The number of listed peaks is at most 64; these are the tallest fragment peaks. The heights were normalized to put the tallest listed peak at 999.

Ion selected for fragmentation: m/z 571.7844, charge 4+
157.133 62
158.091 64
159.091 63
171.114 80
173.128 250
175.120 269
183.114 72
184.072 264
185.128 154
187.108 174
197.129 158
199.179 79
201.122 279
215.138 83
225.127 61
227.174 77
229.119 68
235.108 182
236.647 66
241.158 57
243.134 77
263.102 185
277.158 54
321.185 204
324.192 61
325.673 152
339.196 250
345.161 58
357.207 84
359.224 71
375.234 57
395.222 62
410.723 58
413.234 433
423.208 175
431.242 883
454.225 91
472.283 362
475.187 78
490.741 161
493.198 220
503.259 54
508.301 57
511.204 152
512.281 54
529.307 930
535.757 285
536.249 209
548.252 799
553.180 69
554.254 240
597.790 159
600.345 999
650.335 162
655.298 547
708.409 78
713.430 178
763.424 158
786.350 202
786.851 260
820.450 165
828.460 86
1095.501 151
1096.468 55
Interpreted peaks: [(175.120, "y1 +R"), (375.234, "y3 +SI"), (472.283, "y4 +P"), (236.647, "y4^2"), (529.307, "y5 +G"), (600.345, "y6 +A"), (713.430, "y7 +I"), (828.460, "y8 +D"), (423.208, "b3 +REH"), (650.335, "b5 +IN"), (325.673, "b5^2"), (763.424, "b6 +L"), (820.450, "b7 +G"), (410.723, "b7^2"), (490.741, "b8^2 +C[Carbamidomethyl]"), (1095.501, "b9 +D"), (548.252, "b9^2"), (597.790, "b10^2 +V"), (655.298, "b11^2 +D"), (786.350, "b13^2 +FD"), (158.091, "y1-NH3"), (512.281, "y5-NH3"), (395.222, "a3"), (157.133, "internal IA-CO"), (171.114, "internal LG"), (173.128, "internal SI-CO"), (183.114, "internal SI-H2O"), (185.128, "internal IA"), (201.122, "internal SI"), (229.119, "internal DI"), (235.108, "internal DF-CO"), (263.102, "internal DF"), (786.851, "b13^2+i")]
Assignment: REHINLGC[Carbamidomethyl]DVDFDIAGPSIR
Posterior probability: 99%
Mods: carbamidomethylation on C8 | Mass error: +0.8 ppm | Intensity explained: 61% | Cleavages seen: 15 of 19 | Measured neutral mass: 2283.108 Da | Stretches of unproven order: R1-H3, I4-N5, S18-I19

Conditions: The sample analysed here came from Mus musculus. The sample: genotype: wild type. Digestion was done with trypsin. Instrument: Q Exactive Plus (fragmentation by HCD).